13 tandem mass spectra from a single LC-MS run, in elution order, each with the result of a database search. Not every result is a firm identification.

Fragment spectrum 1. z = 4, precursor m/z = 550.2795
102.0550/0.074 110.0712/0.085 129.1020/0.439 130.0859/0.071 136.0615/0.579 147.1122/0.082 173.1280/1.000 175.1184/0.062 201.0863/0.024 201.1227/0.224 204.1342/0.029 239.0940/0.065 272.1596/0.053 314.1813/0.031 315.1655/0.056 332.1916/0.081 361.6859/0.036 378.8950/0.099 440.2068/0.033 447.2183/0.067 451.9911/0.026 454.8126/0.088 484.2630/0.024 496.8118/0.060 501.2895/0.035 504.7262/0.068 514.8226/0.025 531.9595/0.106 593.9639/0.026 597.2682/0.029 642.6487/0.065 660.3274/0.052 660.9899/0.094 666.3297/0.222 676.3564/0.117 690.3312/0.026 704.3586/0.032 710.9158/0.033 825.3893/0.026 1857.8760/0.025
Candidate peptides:
1. SLAEQRQHEEANKTKDQGK as its M+1 isotope	90%
Modifications: none | Cleavages seen: 7 of 18 | From protein: PC4 and SFRS1-interacting protein (PSIP1, O75475) | Order taken from the database: S1-L2, E4-K13, T14-K15
Assignments:
* 173.1280 = a2
* 129.1020 = y1-H2O
* 201.1227 = b2
* 666.3297 = y17+++
* 676.3564 = y6
* 110.0712 = immonium H
* 147.1122 = y1
* 332.1916 = y3
* 102.0550 = immonium E
* 130.0859 = y1-NH3
* 447.2183 = y4
* 642.6487 = y16+++
* 315.1655 = y3-NH3
* 272.1596 = b3
* 314.1813 = y3-H2O
* 204.1342 = y2
* 201.0863 = int. AE

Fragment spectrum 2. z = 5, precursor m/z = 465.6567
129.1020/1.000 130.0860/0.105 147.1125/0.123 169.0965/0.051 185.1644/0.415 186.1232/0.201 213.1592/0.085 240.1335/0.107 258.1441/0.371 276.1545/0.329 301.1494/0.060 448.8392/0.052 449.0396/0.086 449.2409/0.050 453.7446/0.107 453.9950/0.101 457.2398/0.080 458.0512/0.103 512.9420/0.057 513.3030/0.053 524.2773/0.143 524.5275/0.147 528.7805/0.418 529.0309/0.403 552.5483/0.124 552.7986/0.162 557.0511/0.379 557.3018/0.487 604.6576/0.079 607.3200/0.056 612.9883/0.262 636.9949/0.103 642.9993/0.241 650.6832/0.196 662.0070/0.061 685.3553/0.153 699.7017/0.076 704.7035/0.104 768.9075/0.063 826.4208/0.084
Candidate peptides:
1. VLGKDGKEKPKEERPNKDEK	90%
Modifications: none | Mass error: -1.1 ppm | Cleavages seen: 6 of 19 | From protein: THO complex subunit 2 (THOC2, Q8NI27) | Order taken from the database: V1-L2, G3-K4, G6-K9, P10-D18
Assignments:
* 129.1020 = y1-H2O
* 185.1644 = a2
* 258.1441 = y2-H2O
* 276.1545 = y2
* 642.9993 = y16+++
* 685.3553 = y11++
* 147.1125 = y1
* 130.0860 = y1-NH3
* 704.7035 = y18+++
* 213.1592 = b2
* 457.2398 = y11+++
* 604.6576 = y15+++
* 301.1494 = int. GKD
* 513.3030 = b5

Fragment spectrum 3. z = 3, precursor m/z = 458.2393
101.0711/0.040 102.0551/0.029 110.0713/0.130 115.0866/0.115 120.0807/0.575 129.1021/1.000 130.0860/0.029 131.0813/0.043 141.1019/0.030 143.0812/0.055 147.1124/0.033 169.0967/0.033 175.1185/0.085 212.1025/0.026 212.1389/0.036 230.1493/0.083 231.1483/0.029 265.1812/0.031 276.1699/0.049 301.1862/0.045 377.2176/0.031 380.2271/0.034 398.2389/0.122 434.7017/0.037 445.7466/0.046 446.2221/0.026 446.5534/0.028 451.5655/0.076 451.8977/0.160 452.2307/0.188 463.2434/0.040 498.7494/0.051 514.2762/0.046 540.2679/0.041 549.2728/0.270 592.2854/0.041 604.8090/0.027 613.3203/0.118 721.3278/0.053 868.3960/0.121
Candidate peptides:
1. FKTKFEEC(cam)RK	99%
Modifications: carbamidomethylation on C8 | Mass error: -0.6 ppm | Cleavages seen: 8 of 9 | From protein: Ran-specific GTPase-activating protein (RANBP1, P43487) | Order taken from the database: C8-R9
Assignments:
* 129.1021 = y1-H2O
* 120.0807 = immonium F
* 549.2728 = y8++
* 452.2307 = precursor-H2O+++
* 868.3960 = y6
* 613.3203 = y9++
* 230.1493 = int. KT
* 721.3278 = y5
* 498.7494 = y7++
* 276.1699 = b2
* 592.2854 = y4
* 540.2679 = y8-H2O++
* 463.2434 = y3
* 434.7017 = y6++
* 212.1389 = int. KT-H2O
* 147.1124 = y1
* 377.2176 = b3
* 130.0860 = y1-NH3
* 102.0551 = immonium E

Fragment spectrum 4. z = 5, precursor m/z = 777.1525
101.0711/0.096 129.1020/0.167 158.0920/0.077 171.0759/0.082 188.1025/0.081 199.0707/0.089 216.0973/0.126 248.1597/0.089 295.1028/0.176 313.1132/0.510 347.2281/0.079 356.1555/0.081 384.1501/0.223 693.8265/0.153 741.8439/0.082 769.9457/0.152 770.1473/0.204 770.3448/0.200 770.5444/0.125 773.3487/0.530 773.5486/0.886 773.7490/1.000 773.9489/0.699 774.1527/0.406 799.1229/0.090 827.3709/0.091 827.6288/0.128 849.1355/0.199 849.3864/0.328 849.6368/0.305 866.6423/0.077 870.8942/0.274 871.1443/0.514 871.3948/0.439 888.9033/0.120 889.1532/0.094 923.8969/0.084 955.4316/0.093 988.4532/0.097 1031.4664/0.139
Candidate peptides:
1. QSNASSDVEVEEKETSVSKEDTDHEEKASNEDVTK as its M+1 isotope	55%
Assignments:
* 773.7490 = precursor-NH3^5 iso1
* 773.5486 = precursor-NH3^5
* 773.9489 = precursor-NH3^5 iso2
* 773.3487 = precursor-H2O^5
* 313.1132 = b3-NH3
* 774.1527 = precursor-NH3^5 iso3
* 384.1501 = b4-NH3
* 129.1020 = y1-H2O
* 693.8265 = y12++
* 1031.4664 = y18++
* 216.0973 = b2
* 988.4532 = y26+++
* 101.0711 = a1
* 955.4316 = y25+++
* 199.0707 = b2-NH3
* 248.1597 = y2
* 923.8969 = y16++
* 188.1025 = a2
* 347.2281 = y3

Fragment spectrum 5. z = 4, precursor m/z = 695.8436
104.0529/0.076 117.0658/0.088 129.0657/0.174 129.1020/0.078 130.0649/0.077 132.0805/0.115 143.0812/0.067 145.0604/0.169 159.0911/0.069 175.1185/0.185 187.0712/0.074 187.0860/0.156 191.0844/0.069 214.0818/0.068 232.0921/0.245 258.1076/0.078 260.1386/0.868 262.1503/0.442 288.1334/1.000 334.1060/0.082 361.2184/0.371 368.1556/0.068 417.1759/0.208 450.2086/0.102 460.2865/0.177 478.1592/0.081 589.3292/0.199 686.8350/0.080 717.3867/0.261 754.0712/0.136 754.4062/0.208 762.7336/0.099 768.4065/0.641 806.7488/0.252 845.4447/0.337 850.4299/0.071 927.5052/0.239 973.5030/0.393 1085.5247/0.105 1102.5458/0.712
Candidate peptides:
1. SGSMDPSGAHPSVRQ(deam)TPSRQPPLPHR	35%
2. SGSMDPSGAHPSVRQTPSRQ(deam)PPLPHR	25%
Same sequence; the site is what is uncertain.
Assignments (first sequence):
* 768.4065 = y21+++
* 806.7488 = y22+++
* 232.0921 = b3
* 927.5052 = y16++
* 175.1185 = y1
* 145.0604 = b2
* 450.2086 = int. PSGAH
* 117.0658 = a2
* 334.1060 = int. SMD
* 478.1592 = b5
* 104.0529 = immonium M
* 850.4299 = y23+++
* 214.0818 = b3-H2O

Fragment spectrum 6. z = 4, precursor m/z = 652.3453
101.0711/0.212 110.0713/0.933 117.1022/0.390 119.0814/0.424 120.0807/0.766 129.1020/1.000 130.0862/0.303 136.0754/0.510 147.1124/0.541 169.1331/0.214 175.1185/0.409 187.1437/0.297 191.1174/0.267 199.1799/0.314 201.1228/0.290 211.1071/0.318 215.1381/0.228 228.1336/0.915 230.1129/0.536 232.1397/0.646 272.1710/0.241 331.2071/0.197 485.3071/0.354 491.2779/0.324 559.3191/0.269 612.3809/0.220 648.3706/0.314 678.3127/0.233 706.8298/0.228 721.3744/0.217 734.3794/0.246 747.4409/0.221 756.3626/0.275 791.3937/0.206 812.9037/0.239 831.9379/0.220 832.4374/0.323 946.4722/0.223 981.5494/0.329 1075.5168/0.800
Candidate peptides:
1. TQTIHSTYSHQQVIPHVYPVAAK as its M+1 isotope	90%
Modifications: none | Cleavages seen: 9 of 22 | From protein: Latent-transforming growth factor beta-binding protein 1 (LTBP1, Q14766) | Order taken from the database: T1-Q2, T3-I4, H5-Q12, P15-H16, P19-A22
Assignments:
* 129.1020 = y1-H2O
* 110.0713 = immonium H
* 147.1124 = y1
* 230.1129 = b2
* 136.0754 = immonium Y
* 485.3071 = y5
* 981.5494 = y9
* 491.2779 = y9++
* 648.3706 = y6
* 130.0862 = y1-NH3
* 201.1228 = y2-NH3
* 756.3626 = b13++
* 812.9037 = b14++
* 706.8298 = b12++
* 747.4409 = y7
* 721.3744 = y19+++
* 101.0711 = immonium Q

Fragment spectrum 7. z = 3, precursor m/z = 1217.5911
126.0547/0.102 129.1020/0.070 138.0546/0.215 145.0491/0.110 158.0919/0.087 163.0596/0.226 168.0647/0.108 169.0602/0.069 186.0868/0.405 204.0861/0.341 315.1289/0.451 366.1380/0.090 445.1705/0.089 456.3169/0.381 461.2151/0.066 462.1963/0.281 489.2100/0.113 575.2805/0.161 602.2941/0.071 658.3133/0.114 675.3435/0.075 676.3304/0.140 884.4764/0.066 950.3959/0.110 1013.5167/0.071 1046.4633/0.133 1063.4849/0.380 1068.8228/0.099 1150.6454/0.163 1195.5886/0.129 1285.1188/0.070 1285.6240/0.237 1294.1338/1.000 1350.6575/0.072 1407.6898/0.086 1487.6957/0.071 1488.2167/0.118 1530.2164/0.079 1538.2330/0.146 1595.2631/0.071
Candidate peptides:
1. NAEFLTC(cam)NIPTSNASNNMVTTEKVENGQEPVIK as its M+1 isotope	90%
Modifications: carbamidomethylation on C7 | Cleavages seen: 11 of 32 | From protein: Double-stranded RNA-specific adenosine deaminase (ADAR, P55265) | Order taken from the database: N1-A2, P10-V24, N26-E29, P30-K33
Assignments:
* 1294.1338 = y24++
* 315.1289 = b3
* 186.0868 = b2
* 456.3169 = y4
* 1063.4849 = b9
* 462.1963 = b4
* 1285.6240 = y24-NH3++
* 575.2805 = b5
* 1538.2330 = y28++
* 676.3304 = b6
* 1046.4633 = b9-NH3
* 658.3133 = b6-H2O
* 489.2100 = int. LTC(cam)N
* 950.3959 = b8
* 445.1705 = b4-NH3
* 158.0919 = a2
* 1407.6898 = y26++
* 1350.6575 = y25++
* 1487.6957 = y27++
* 1013.5167 = y9
* 1285.1188 = y24-H2O++
* 129.1020 = y1-H2O
* 169.0602 = b2-NH3
* 884.4764 = y8

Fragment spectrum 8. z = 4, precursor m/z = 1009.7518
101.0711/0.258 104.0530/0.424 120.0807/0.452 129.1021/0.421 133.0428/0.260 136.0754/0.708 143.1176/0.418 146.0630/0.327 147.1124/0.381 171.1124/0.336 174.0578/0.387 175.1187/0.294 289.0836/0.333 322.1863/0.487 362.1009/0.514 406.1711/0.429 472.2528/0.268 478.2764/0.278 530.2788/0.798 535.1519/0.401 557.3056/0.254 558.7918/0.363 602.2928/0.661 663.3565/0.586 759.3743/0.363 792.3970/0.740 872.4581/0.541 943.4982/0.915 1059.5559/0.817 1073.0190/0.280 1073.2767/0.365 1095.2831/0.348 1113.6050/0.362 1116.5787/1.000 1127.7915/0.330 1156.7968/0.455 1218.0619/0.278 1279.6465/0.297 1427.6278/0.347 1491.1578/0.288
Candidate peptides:
1. YGGQPVPNFPSKLQVEPAVDTSGVQC(cam)YGPGIEGQGVFR as its M+1 isotope	90%
Modifications: carbamidomethylation on C26 | Cleavages seen: 10 of 37 | From protein: Filamin-A (FLNA, P21333) | Order taken from the database: Y1-Q4, P5-V6, P7-C26, P29-I31, G33-Q34, G35-V36
Assignments:
* 1116.5787 = y11
* 1059.5559 = y10
* 530.2788 = y10++
* 792.3970 = y7
* 136.0754 = immonium Y
* 602.2928 = b6
* 663.3565 = y6
* 322.1863 = y2
* 120.0807 = immonium F
* 406.1711 = b4
* 143.1176 = int. AV-CO
* 558.7918 = y11++
* 171.1124 = int. AV
* 1279.6465 = y12
* 175.1187 = y1
* 478.2764 = y4
* 133.0428 = immonium C(cam)
* 101.0711 = immonium Q

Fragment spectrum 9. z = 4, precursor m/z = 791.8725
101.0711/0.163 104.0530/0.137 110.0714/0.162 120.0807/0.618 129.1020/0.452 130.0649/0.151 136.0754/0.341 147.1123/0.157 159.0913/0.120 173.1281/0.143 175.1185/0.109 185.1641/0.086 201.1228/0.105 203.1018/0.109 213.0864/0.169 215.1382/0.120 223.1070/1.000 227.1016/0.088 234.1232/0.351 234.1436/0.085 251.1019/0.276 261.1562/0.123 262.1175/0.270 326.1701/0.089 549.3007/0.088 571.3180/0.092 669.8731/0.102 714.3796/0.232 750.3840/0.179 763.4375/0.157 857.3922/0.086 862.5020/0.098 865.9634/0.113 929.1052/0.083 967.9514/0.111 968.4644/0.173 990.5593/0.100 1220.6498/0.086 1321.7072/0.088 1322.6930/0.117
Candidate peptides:
1. SYETLVDFDNHLDDIRNDWTNPEINK as its M+1 isotope	60%
Assignments:
* 223.1070 = a2
* 120.0807 = immonium F
* 129.1020 = y1-H2O
* 136.0754 = immonium Y
* 251.1019 = b2
* 714.3796 = y6
* 750.3840 = y12++
* 110.0714 = immonium H
* 147.1123 = y1
* 261.1562 = y2
* 159.0913 = immonium W
* 215.1382 = int. TL
* 227.1016 = int. PE
* 857.3922 = y21+++

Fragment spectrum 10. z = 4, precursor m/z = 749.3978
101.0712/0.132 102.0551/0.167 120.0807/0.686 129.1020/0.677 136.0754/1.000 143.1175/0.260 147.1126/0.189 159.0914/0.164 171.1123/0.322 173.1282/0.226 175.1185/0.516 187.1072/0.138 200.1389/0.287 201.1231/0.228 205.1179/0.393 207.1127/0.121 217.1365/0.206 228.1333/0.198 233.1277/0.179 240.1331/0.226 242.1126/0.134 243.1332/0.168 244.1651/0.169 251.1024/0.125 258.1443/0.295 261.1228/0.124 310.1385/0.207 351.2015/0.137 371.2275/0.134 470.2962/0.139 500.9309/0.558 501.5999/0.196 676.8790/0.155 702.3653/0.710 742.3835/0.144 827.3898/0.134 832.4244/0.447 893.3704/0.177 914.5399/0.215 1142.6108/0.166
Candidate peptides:
1. LGSLVDEFKELVYPPDYNPEGKVTKR as its M+1 isotope	90%
Modifications: none | Cleavages seen: 9 of 25 | From protein: X-ray repair cross-complementing protein 6 (XRCC6, P12956) | Order taken from the database: L1-G2, D6-V12, P15-N18, P19-K25
Assignments:
* 136.0754 = immonium Y
* 702.3653 = y12++
* 120.0807 = immonium F
* 500.9309 = y13+++
* 175.1185 = y1
* 832.4244 = y14++
* 171.1123 = b2
* 258.1443 = b3
* 143.1175 = a2
* 201.1231 = int. SL
* 240.1331 = b3-H2O
* 173.1282 = int. SL-CO
* 914.5399 = y8
* 310.1385 = int. PPD
* 233.1277 = int. YP-CO
* 243.1332 = int. EL
* 102.0551 = immonium E
* 742.3835 = y13-NH3++
* 470.2962 = b5
* 371.2275 = b4
* 261.1228 = int. YP

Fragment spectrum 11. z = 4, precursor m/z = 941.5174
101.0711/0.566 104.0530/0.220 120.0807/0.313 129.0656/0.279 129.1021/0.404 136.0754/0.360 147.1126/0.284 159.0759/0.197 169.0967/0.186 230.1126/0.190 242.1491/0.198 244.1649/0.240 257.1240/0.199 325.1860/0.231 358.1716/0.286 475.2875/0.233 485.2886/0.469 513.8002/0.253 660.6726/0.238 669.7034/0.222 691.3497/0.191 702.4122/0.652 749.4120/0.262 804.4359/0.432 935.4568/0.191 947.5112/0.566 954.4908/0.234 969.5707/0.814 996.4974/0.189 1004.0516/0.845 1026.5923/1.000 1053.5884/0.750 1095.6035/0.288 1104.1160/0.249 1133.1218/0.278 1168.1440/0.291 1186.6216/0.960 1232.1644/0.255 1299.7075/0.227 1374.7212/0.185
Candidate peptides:
1. ASPVQHALPSSLSVPHTAILVTGAQLC(cam)GPAVNLSQIK as its M+1 isotope	90%
Modifications: carbamidomethylation on C27 | Cleavages seen: 15 of 36 | From protein: Capping protein-inhibiting regulator of actin dynamics (CRACD, Q6ZU35) | Order taken from the database: A1-S2, P3-A7, P9-I19, G23-A24, P29-V31, N32-L33, S34-I36
Assignments:
* 1026.5923 = y10
* 1186.6216 = y11
* 1004.0516 = b20++
* 969.5707 = y9
* 1053.5884 = b21++
* 702.4122 = y6
* 101.0711 = immonium Q
* 947.5112 = b19++
* 485.2886 = y9++
* 804.4359 = b8
* 129.1021 = y1-H2O
* 1168.1440 = b24++
* 1095.6035 = b22-NH3++
* 358.1716 = int. TGAQ
* 147.1126 = y1
* 129.0656 = int. GA
* 1232.1644 = b25++
* 513.8002 = y10++
* 1104.1160 = b22++
* 475.2875 = y4
* 325.1860 = int. PVQ
* 1299.7075 = y12
* 669.7034 = b20+++
* 257.1240 = int. GAQ
* 242.1491 = int. QL
* 159.0759 = b2
* 691.3497 = b7
* 230.1126 = int. TGA
* 169.0967 = int. PA

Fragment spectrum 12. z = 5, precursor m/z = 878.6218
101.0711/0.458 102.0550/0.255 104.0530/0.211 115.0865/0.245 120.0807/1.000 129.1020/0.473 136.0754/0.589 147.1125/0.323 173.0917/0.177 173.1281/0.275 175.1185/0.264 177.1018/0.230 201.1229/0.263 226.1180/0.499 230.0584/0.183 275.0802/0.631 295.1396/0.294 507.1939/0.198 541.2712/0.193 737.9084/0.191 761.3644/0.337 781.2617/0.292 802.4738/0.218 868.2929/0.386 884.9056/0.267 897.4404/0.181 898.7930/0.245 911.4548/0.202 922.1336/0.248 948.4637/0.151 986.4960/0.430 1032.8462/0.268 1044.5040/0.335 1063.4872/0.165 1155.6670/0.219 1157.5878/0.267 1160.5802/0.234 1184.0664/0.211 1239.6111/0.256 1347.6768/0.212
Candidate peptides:
1. C(cam)NPYMDSPQSIGFQATISAPHMHAYALELLFDQLHEGAK as its M+1 isotope	90%
Modifications: carbamidomethylation on C1 | Cleavages seen: 10 of 38 | From protein: Protein-L-isoaspartate(D-aspartate) O-methyltransferase (PCMT1, P22061) | Order taken from the database: C1-N2, P3-D6, P8-I17, S18-A19, P20-L29, D32-L34, H35-A38
Assignments:
* 120.0807 = immonium F
* 275.0802 = b2
* 136.0754 = immonium Y
* 226.1180 = int. PQ
* 129.1020 = y1-H2O
* 101.0711 = immonium Q
* 868.2929 = b7
* 1044.5040 = y9
* 147.1125 = y1
* 781.2617 = b6
* 1157.5878 = y10
* 201.1229 = y2-NH3
* 1239.6111 = y22++
* 102.0550 = immonium E
* 1160.5802 = y20++
* 104.0530 = immonium M
* 541.2712 = y5
* 897.4404 = y8
* 173.0917 = int. AT

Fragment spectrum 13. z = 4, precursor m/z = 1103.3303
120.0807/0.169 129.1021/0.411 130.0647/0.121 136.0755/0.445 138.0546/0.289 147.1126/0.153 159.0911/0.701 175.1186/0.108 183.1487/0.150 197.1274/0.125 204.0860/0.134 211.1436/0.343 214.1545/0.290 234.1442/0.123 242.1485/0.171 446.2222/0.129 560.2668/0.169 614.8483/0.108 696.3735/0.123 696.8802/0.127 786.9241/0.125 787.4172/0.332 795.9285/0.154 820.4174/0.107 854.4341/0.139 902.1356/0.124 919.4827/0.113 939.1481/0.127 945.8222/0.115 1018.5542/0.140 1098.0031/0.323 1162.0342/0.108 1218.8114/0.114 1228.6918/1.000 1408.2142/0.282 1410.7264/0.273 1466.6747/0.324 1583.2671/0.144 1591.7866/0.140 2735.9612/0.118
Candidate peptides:
1. QIIDQDKHALLDVTPNAVDRLNYAQWYPIVVFLNPDSK as its M+1 isotope	60%
2. QIIDQDKHALLDVTPNAVDRLN(deam)YAQWYPIVVFLNPDSK	10%
3. QIIDQDKHALLDVTPN(deam)AVDRLNYAQWYPIVVFLNPDSK	10%
4. QIIDQDKHALLDVTPNAVDRLNYAQ(deam)WYPIVVFLNPDSK	10%
From protein: Tight junction protein 1 (TJP1, Q07157)
Assignments (first sequence):
* 1228.6918 = y11
* 159.0911 = immonium W
* 136.0755 = immonium Y
* 129.1021 = y1-H2O
* 211.1436 = int. PI
* 787.4172 = b14-NH3++
* 214.1545 = a2
* 1408.2142 = b25-NH3++
* 242.1485 = b2
* 120.0807 = immonium F
* 560.2668 = y5
* 795.9285 = b14++
* 147.1126 = y1
* 183.1487 = int. PI-CO
* 1018.5542 = y9
* 446.2222 = y4
* 696.8802 = y12++ iso1
* 786.9241 = b14-H2O++
* 902.1356 = b24+++
* 234.1442 = y2
* 696.3735 = y12++
* 919.4827 = y8
* 614.8483 = y11++
* 820.4174 = y7

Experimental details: Species: Homo sapiens. Enzyme: trypsin. Fragmentation by HCD.